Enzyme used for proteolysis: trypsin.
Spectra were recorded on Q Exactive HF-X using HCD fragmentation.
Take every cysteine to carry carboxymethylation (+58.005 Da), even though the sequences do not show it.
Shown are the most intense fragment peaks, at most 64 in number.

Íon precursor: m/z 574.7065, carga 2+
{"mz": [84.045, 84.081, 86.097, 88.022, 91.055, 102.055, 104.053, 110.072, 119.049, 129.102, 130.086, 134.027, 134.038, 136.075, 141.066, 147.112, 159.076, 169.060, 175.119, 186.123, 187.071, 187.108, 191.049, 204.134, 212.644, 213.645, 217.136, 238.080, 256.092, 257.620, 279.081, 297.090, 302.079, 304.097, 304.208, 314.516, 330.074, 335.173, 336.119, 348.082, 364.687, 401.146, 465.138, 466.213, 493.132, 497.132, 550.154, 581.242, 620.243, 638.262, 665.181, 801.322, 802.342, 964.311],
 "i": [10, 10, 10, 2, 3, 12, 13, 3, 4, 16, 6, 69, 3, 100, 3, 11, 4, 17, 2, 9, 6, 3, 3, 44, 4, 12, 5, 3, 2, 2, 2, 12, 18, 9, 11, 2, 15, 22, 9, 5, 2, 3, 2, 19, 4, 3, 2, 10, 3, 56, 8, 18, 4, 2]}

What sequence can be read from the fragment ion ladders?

The precursor ion (m/z 574.7065, charge 2+) has a neutral mass of 1147.398 Da.

y series, read from the C-terminus, starting from water plus a proton (19.018):
y1 147.112: +128.094 = K
y2 204.134: +57.022 = G
y3 335.173: +131.039 = M
y4 466.213: +131.040 = M
y5 581.242: +115.029 = D
y6 638.262: +57.020 = G
y7 801.322: +163.060 = Y
Last y -> MH+ (whole peptide): 347.08 = a gap, perhaps C(+58.01) + W

b series, N-terminal residue first, counted from a proton (1.007):
b? 187.071: +186.064 = a gap, perhaps W, or A + D, or E + G
b? 348.082: +161.011 = C(+58.01)

The steps fix <186.064>CYGDMMGK, where a mass stands for residues that they leave open.

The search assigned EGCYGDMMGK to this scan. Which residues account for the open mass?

186.064 = EG (calculated 186.064)
The peptide's calculated mass is 1147.398 Da.

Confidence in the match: 99%
Peak assignments:
mz,ion
147.112,y1 +K
204.134,y2 +G
335.173,y3 +M
466.213,y4 +M
581.242,y5 +D
638.262,y6 +G
801.322,y7 +Y
187.071,b2 +EG
348.082,b3 +C
129.102,y1-H2O
130.086,y1-NH3
186.123,y2-H2O
187.108,y2-NH3
620.243,y6-H2O
169.060,b2-H2O
330.074,b3-H2O
493.132,b4-H2O
550.154,b5-H2O
665.181,b6-H2O
102.055,a1
159.076,a2
304.097,int GDM
336.119,int YGD
497.132,int CYGD
84.045,imm. E-H2O
84.081,imm. K-NH3
104.053,imm. M
136.075,imm. Y